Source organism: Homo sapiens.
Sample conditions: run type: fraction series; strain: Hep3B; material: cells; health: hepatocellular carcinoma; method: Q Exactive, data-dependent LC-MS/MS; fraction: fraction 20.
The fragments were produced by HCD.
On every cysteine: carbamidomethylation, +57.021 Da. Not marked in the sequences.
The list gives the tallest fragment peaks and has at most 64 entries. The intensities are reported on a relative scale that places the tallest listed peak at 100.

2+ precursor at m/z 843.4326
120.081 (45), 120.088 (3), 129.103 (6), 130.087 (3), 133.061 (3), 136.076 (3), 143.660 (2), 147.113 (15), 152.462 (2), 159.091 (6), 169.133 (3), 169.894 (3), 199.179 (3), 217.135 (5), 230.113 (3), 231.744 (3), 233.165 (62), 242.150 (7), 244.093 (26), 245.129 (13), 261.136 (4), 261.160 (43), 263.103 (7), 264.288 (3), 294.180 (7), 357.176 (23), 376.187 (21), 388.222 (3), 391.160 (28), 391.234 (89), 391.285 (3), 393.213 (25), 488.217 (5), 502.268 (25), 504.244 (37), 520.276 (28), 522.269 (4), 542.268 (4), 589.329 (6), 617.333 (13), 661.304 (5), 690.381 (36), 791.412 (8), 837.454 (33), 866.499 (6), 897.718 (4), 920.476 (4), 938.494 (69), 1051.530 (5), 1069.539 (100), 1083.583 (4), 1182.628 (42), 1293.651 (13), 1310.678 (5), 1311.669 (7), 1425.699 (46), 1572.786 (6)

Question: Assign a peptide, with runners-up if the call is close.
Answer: IFDQLMTFGIEPFK, almost certain, 99%

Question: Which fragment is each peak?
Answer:
- y9, 1069.539
- y3, 391.234
- y8, 938.494
- a2, 233.165
- y12, 1425.699
- F immonium, 120.081
- b2, 261.160
- y10, 1182.628
- b4, 504.244
- y6, 690.381
- y7, 837.454
- int(FDQ), 391.160
- y4, 520.276
- int(DQ), 244.093
- y4-H2O, 502.268
- int(DQL), 357.176
- b3, 376.187
- y1, 147.113
- y11-NH3, 1293.651
- b5, 617.333
- int(PF), 245.129
- int(QL), 242.150
- y2, 294.180
- int(FD), 263.103
- y13, 1572.786
- y1-H2O, 129.103
- int(PF-CO), 217.135
- y11, 1310.678
- y9-H2O, 1051.530
- int(DQLM), 488.217
- y8-H2O, 920.476
- y1-NH3, 130.087

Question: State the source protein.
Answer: Condensin complex subunit 3 (NCAPG, Q9BPX3), residues 645 to 658.